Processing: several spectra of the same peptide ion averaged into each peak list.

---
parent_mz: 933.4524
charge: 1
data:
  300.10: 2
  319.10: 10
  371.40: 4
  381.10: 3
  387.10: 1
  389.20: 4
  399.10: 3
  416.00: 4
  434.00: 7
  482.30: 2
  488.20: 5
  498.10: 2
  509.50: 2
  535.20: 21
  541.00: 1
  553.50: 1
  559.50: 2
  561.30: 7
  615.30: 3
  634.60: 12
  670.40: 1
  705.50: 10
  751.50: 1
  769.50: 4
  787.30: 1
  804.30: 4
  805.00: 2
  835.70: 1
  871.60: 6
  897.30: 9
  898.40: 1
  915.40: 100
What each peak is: y3 319.10, b4-H2O 381.10, y5 535.20, y7 705.50, parent-H2O 915.40
Rank 1: EVAVTDGDK (prob. 99%)
Modifications: none; Elemental formula: C38H64N10O17; Theoretical neutral mass: 932.4451 Da; Order not shown by the fragments: E1-V2, A3-V4, T5-D6, G7-K9

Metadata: Species: Escherichia coli. Precursor fragmentation: CID. Fragment masses are of low resolution, good to about 0.5 m/z.